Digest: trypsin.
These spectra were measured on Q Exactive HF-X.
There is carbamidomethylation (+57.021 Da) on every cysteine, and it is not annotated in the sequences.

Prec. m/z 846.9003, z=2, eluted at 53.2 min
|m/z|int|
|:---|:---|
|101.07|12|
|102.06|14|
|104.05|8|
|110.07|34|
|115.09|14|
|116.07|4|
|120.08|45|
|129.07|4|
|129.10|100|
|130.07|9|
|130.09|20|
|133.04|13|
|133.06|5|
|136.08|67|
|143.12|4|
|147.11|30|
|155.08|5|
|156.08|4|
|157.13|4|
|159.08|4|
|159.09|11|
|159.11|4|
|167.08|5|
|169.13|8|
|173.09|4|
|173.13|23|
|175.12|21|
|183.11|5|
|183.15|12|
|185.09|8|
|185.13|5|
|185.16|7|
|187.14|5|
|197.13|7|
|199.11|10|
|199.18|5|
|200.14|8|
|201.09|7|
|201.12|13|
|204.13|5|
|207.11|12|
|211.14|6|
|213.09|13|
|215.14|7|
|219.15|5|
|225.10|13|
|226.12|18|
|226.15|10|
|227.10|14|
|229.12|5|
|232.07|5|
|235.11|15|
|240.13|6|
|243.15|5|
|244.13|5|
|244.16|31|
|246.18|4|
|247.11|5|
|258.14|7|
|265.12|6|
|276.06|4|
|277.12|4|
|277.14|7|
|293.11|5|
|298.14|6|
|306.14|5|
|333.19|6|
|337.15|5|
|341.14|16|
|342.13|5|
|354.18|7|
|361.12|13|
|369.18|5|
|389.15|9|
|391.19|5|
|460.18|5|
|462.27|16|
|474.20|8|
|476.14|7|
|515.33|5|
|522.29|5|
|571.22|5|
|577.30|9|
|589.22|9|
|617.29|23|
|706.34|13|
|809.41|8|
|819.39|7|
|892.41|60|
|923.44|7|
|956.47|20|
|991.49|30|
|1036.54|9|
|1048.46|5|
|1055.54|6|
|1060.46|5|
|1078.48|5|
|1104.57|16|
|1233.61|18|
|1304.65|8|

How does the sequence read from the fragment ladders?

For precursor m/z 846.9003 and charge 2+: neutral mass 1691.786 Da.

y series, reading in from the C-terminus, initial value water plus a proton (19.018):
y1 175.12: +156.10 = R
y? 462.27: +287.15 = a mass that would fit M + R
y? 577.30: +115.03 = D
y? 706.34: +129.04 = E
y? 892.41: +186.07 = W
y? 991.49: +99.08 = V
y? 1104.57: +113.08 = L/I
y? 1233.61: +129.04 = E
y? 1304.65: +71.04 = A
What remains between the final y ion and the whole peptide (MH+)? 388.14 = a gap of unknown composition

b series, read from the N-terminus, beginning at a proton (1.007):
b2 229.12: +228.11 = a mass that would fit D + L/I, or E + V, or M + P
b3 389.15: +160.03 = C(+57.02)
b4 460.18: +71.03 = A
b5 589.22: +129.04 = E

Result: {228.11}CAELVWED{287.15}R, incomplete where a mass is shown. L = Leu or Ile.

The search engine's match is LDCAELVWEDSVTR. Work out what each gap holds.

228.11: LD, 228.111 by calculation
287.15: SVT, 287.148 by calculation
Whole peptide: calculated 1691.782 Da, measured 1691.786.

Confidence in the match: confident
Matched peaks:
102.06 E immonium
133.04 C(cam) immonium
159.09 W immonium
175.12 y1
201.12 a2
229.12 b2
361.12 int. CAE
389.15 b3
460.18 b4
462.27 y4
474.20 int. CAEL
476.14 int. DCAE
577.30 y5
589.22 b5
706.34 y6
892.41 y7
991.49 y8
1104.57 y9
1233.61 y10
1304.65 y11